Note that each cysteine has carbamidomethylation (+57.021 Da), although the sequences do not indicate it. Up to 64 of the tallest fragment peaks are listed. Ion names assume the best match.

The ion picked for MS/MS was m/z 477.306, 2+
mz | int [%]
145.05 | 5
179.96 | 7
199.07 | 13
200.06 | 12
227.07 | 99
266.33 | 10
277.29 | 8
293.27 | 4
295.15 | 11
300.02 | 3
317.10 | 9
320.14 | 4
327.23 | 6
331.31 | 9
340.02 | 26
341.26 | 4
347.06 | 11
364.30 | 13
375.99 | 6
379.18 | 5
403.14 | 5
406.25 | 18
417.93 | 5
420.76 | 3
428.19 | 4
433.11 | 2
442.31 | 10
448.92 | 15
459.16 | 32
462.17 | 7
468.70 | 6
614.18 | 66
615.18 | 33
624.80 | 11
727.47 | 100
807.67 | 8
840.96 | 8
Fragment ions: -
Assignment: not identified

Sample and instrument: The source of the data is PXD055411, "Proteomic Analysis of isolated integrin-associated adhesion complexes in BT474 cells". Biological source: Homo sapiens. Experimental condition: strain: BT474; material: isolated integrin-associated adhesion complexes. Instrument for these spectra: LTQ FT. Fragments were measured at unit resolution, so match them within 0.5 m/z.